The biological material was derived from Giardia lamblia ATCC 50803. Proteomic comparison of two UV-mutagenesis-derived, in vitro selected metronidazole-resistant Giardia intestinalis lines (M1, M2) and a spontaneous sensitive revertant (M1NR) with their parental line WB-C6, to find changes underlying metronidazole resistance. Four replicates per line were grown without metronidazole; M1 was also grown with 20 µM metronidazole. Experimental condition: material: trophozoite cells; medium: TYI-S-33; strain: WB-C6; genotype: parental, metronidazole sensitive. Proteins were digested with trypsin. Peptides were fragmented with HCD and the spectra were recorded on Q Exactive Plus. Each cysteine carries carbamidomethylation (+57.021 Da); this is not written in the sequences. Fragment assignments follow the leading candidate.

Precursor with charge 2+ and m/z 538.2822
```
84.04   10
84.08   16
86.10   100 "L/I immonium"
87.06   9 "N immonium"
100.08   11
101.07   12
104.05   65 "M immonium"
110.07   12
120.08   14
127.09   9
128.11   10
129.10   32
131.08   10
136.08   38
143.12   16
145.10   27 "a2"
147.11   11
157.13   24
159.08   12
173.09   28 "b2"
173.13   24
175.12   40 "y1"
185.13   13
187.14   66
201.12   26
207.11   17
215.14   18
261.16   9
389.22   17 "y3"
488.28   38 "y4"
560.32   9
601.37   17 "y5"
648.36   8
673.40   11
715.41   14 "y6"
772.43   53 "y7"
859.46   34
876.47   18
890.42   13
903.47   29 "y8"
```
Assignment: ATMGNLVVDR
Certainty: 99%
Error: +0.6 ppm
Share of listed intensity explained: 47%
Neutral mass: 1074.550 Da
Order taken from the database: A1-T2, V8-D9